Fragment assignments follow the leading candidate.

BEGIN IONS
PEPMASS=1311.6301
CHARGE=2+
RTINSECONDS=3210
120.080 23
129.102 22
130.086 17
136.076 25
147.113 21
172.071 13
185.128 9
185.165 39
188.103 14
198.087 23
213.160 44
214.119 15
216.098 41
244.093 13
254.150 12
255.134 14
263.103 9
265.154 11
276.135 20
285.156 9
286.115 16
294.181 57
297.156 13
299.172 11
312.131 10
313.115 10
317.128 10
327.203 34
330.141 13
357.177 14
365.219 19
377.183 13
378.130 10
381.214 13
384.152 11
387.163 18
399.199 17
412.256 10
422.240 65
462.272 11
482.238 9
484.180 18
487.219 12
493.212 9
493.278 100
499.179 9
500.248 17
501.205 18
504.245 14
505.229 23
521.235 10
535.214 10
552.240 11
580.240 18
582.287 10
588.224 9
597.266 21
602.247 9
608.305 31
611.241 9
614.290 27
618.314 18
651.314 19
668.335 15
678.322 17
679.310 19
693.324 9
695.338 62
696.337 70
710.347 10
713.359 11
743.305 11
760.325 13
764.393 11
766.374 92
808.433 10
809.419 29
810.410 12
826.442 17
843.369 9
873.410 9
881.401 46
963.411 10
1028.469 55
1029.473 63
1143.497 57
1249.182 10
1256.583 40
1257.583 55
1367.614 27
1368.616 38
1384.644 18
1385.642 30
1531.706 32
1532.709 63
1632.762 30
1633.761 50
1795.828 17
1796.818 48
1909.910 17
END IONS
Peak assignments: y1+ +K = 147.11, y2+ +F = 294.18, y3+ +A = 365.22, y4+ +G = 422.24, y5+ +A = 493.28, y6+ +D = 608.31, y7+ +S = 695.34, y8+ +A = 766.37, y9+ +D = 881.40, y10+ +F = 1028.47, y11+ +D = 1143.50, y12+ +L = 1256.58, y13+ +Q = 1384.64, y14+ +F = 1531.71, y15+ +T = 1632.76, y16+ +Y = 1795.83, b2+ +LV = 213.16, b3+ +N = 327.20, y1-H2O+ = 129.10, y1-NH3+ = 130.09, y13-NH3+ = 1367.61, b6-H2O+ = 582.29, b7-H2O+ = 696.34, b8-H2O+ = 809.42, b17-H2O+ = 1909.91, a2+ = 185.17, internal GN = 172.07, internal NT-CO = 188.10, internal NT-H2O = 198.09, internal VN = 214.12, internal NT = 216.10, internal DAG = 244.09, internal DF = 263.10, internal FQ = 276.14, internal GNL = 285.16, internal QLD = 357.18, internal TFQ = 377.18, internal DFD = 378.13, internal FQLD = 504.25, immonium F = 120.08, immonium Y = 136.08, y10+ iso1 = 1029.47, y12+ iso1 = 1257.58, y13-NH3+ iso1 = 1368.62, y13+ iso1 = 1385.64, y15+ iso1 = 1633.76
Rank 1: LVNTDGNLYTFQLDFDASDAGAFK, probability 0.90
Modified residues: none
Formula: C118H172N28O40
Calculated mass: 2621.2286 Da
Error: +6.5 ppm
Cleavages seen: 18 of 23
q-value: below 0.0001
Residues the ladder does not order: L1-V2, T4-L8

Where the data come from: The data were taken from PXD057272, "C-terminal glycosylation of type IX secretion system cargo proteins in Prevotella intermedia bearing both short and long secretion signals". The sample derives from Prevotella intermedia ATCC 25611 = DSM 20706. Recorded for this sample: strain: ATCC 25611; medium: brain-heart infusion and tryptic soy broth with hemin, vitamin K and cysteine; time: 24 h growth. enzyme=trypsin. Data acquired on Orbitrap Fusion Lumos.